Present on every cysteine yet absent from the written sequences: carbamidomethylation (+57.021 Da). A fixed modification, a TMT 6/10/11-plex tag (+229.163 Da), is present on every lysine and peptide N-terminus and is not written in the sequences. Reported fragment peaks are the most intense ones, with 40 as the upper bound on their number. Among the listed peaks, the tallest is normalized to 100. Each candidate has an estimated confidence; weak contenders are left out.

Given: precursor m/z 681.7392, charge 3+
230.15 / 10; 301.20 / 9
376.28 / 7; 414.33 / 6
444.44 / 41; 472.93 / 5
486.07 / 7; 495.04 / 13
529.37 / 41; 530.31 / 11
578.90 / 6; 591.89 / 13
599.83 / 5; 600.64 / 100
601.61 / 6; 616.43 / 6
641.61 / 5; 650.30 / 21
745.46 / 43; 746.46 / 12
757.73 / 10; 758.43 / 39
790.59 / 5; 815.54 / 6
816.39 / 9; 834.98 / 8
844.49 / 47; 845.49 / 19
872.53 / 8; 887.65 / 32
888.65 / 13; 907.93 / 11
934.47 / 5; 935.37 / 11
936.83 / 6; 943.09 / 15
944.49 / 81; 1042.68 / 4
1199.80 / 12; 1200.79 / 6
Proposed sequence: AIDSEVPNTPGKK [near certain]
PTMs: only the fixed ones | Formula: C82[13C]12H158N19[15N]3O27 | Error: -1.1 ppm | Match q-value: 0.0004 | Source protein: CCT-beta (PECAL_2P28440, A0A8J2SFG9) | Position in protein: 414-426
Peak identities:
b1+	301.20
y1+	376.28
b2+	414.33
y4++	444.44
y5++	495.04
b3+	529.37
b3+ iso1	530.31
b9++	578.90
y7++	600.64
b4+	616.43
y8++	650.30
b5+	745.46
b5+ iso1	746.46
y10++	758.43
y3+	790.59
y11++	815.54
b6+	844.49
b6+ iso1	845.49
y4+	887.65
y4+ iso1	888.65
y7+	1199.80
y7+ iso1	1200.79

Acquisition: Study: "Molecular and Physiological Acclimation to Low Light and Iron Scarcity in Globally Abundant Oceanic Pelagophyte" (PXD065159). Source species: Pelagomonas calceolata. Sample details: strain: CCMP1756; material: cells; medium: Aquil synthetic seawater; mixed conditions: iron replete, deplete and resupply at high and low light, day and night, plus pooled reference; fraction: 9. Protease used: trypsin. The mass spectrometer used was LTQ Orbitrap Velos, with CID as the fragmentation method. Fragment tolerance: 0.5 m/z.